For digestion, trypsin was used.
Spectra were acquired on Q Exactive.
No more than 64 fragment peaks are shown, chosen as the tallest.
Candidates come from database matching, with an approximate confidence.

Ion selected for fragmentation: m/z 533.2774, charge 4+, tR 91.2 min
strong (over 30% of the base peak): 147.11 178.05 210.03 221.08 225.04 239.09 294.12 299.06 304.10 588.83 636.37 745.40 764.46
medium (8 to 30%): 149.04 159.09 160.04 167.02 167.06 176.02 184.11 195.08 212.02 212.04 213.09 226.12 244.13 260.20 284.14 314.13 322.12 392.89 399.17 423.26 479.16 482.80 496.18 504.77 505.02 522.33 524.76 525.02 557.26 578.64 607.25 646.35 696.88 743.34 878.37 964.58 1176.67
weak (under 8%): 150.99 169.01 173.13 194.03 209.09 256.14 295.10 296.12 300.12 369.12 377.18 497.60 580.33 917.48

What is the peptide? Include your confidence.
NPWDKPTDPDSIKNVYLK [high, 99%]

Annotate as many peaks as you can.
147.11: y1
260.20: y2
423.26: y3
522.33: y4
636.37: y5
764.46: y6
964.58: y8
482.80: y8++
1176.67: y10
588.83: y10++
392.89: y10+++
646.35: y11++
696.88: y12++
745.40: y13++
504.77: y17++++
580.33: y10-NH3++
195.08: b2-NH3
496.18: b4-NH3
184.11: a2
296.12: internal PTD-H2O
300.12: internal PDS
314.13: internal PTD
377.18: internal NVY
399.17: internal PWD
159.09: imm(W)
505.02: y17++++ isotope